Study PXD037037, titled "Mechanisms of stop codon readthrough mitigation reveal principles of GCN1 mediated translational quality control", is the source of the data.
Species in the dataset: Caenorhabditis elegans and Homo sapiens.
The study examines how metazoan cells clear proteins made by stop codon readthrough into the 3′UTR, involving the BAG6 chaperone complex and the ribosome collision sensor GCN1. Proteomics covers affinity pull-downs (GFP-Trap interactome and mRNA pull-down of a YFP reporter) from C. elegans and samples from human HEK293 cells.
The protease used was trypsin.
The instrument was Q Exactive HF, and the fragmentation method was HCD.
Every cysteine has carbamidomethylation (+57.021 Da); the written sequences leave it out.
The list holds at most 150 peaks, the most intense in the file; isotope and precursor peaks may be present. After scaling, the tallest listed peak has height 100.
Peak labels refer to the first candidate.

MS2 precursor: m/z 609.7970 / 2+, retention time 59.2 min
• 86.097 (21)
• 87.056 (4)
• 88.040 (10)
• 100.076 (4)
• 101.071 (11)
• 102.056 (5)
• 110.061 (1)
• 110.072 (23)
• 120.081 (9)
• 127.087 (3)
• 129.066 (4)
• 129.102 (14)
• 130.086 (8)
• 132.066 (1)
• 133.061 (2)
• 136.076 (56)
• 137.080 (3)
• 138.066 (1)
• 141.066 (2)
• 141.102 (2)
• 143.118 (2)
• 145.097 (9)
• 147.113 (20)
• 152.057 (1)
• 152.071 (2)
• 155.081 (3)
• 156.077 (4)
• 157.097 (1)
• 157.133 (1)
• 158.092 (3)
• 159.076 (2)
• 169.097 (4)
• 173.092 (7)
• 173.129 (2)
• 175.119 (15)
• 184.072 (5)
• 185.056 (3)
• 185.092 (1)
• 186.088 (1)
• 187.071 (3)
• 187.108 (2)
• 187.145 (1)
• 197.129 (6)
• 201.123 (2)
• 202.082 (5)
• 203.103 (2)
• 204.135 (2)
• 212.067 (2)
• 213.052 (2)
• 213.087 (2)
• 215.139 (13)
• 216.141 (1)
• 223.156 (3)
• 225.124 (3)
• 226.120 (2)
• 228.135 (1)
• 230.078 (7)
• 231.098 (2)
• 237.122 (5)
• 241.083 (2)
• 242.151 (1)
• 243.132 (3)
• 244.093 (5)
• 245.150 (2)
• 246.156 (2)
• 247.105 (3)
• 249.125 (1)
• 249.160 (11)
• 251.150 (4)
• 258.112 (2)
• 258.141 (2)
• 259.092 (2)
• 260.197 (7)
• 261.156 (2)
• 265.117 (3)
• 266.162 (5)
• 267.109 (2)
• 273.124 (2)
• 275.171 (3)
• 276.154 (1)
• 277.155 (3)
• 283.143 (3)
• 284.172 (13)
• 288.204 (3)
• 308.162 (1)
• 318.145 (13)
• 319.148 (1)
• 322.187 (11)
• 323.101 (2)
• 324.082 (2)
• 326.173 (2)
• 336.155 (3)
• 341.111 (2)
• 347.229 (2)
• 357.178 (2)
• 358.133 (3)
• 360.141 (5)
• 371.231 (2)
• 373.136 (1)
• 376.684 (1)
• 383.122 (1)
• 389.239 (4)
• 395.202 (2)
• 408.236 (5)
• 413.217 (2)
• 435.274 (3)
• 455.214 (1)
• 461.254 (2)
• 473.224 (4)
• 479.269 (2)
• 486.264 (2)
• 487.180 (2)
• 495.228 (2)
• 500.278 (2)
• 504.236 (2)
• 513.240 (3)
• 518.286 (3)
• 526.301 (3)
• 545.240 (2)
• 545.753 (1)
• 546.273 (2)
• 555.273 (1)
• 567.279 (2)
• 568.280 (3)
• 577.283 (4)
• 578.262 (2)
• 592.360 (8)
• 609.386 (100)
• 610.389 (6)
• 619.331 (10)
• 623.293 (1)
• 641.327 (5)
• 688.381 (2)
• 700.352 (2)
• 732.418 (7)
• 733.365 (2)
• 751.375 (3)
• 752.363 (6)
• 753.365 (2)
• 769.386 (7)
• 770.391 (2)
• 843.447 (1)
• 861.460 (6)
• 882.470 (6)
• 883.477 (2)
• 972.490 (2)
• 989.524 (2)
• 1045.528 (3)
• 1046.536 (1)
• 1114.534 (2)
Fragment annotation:
ion	m/z
Imm-L/I	86.097
a1+	87.056
Imm-D	88.040
Imm-Q	101.071
Imm-E	102.056
y1-H2O+	129.102
y1-NH3+	130.086
y1+	147.113
a2+	202.082
b2-H2O+	212.067
b2-NH3+	213.052
b2+	230.078
y2+	260.197
b3-NH3+	341.111
b3+	358.133
internal TEE	360.141
y3-H2O+	371.231
internal DQE	373.136
y3+	389.239
internal EITE	473.224
y8-H2O++	486.264
b4+	487.180
y4-H2O+	500.278
y4+	518.286
y5+	619.331
y6+	732.418
y7-H2O+	843.447
y7+	861.460
y8-NH3+	972.490
y8+	989.524
Possible peptides:
- NDQEITEELK, probability 99%
Precursor error: +1.5 ppm; Intensity explained: 24%; Cleavages seen: 8 of 9; Source protein: LRRCT domain-containing protein (lron-7, Q21164); Position in protein: 110-119; Taxon: Caenorhabditis elegans; Stretches of unproven order: N1-D2
Likely co-fragmented peptide: ATYIQDLEHK (2+), giving b2+ 173.092, y2+ 284.172, b3+ 336.155, y3+ 413.217, y4+ 526.301, y5+ 641.327, y6+ 769.386, y7+ 882.470, y8+ 1045.528